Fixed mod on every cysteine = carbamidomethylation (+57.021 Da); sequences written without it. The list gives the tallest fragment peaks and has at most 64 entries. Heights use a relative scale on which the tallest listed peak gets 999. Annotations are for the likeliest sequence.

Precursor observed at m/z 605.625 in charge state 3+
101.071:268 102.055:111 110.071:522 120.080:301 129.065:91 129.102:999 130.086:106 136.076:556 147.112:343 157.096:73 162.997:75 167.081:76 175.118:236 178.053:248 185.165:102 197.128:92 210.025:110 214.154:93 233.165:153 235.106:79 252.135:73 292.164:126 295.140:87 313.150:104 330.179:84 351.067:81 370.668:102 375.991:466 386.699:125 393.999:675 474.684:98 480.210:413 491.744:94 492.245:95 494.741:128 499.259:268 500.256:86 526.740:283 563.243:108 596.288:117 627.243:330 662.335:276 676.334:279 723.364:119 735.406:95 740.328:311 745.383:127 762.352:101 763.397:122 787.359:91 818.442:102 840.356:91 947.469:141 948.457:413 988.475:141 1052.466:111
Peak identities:
y1 +K	147.112
y4 +GM(+15.99)E	480.210
y5 +M(+15.99)	627.243
y6 +L	740.328
y6^2	370.668
y9 +PSQ	1052.466
y9^2	526.740
y13^2	762.352
b2 +YK	292.164
b6	763.397
b8 +PS	947.469
y1-H2O	129.102
y1-NH3	130.086
y5-CH4SO	563.243
y6-CH4SO	676.334
y9-CH4SO	988.475
y9-CH4SO^2	494.741
b6-H2O	745.383
internal PSQ-H2O	295.140
internal PSQ	313.150
Imm-Q	101.071
Imm-E	102.055
Imm-Y	136.076
Sequence: YKEQLTPSQLM(+15.99)GM(+15.99)EK - high, 99%
Mods: oxidation on M11 and oxidation on M13
Monoisotopic mass: 1813.8590 Da
Explained intensity: 49%
Neutral mass: 1813.853 Da
Order taken from the database: Y1-K2, E3-T6, P7-S8, G12-E14

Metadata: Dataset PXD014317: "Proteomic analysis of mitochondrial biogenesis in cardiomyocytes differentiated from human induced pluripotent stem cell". Organisms in this study: Homo sapiens and Mus musculus. Sample conditions: material: heart; time: adult (90 days); extract: mitochondria-enriched protein extract. Proteins were cut into peptides with trypsin. Data were collected on Q Exactive.